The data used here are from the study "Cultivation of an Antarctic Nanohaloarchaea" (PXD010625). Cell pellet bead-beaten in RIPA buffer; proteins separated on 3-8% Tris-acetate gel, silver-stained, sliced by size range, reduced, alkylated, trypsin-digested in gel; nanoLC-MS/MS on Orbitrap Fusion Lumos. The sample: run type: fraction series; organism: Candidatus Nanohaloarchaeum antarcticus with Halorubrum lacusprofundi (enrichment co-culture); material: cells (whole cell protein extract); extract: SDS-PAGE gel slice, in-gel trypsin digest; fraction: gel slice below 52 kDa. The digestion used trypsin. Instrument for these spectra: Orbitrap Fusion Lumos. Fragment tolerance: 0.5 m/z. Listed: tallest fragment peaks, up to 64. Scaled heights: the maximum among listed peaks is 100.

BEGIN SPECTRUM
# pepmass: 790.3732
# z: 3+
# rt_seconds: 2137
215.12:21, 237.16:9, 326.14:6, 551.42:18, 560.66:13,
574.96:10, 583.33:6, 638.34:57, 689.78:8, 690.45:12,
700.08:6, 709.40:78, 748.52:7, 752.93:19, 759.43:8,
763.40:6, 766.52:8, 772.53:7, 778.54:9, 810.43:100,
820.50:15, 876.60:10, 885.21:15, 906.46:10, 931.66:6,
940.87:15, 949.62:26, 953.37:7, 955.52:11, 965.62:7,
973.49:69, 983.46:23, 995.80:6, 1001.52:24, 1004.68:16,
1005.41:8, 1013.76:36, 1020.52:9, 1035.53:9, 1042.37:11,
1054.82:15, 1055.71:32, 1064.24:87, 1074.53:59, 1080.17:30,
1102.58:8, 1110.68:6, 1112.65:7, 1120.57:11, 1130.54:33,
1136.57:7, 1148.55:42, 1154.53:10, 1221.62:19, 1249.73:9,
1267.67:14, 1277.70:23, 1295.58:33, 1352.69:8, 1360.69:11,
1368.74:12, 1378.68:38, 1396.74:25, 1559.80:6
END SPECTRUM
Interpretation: ELTQEERDFFTYTASNYVR (prob. 99%)
Elemental formula: C105H153N27O36
Precursor error: +0.3 ppm
Matched intensity: 72%
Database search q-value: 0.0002
Residues the ladder does not order: R7-D8, N16-R19
Matched peaks: 551.42 y4; 638.34 y5; 709.40 y6; 810.43 y7; 973.49 y8; 1074.53 y9; 1221.62 y10; 1368.74 y11; 820.50 y13^2; 885.21 y14^2; 949.62 y15^2; 1013.76 y16^2; 1064.24 y17^2; 1120.57 y18^2; 1001.52 b8; 1148.55 b9; 574.96 b9^2; 1295.58 b10; 1396.74 b11; 1559.80 b12; 955.52 y8-H2O; 1004.68 y16-H2O^2; 326.14 b3-H2O; 583.33 b5-H2O; 983.46 b8-H2O; 1130.54 b9-H2O; 1277.70 b10-H2O; 1378.68 b11-H2O; 689.78 b11-H2O^2; 215.12 a2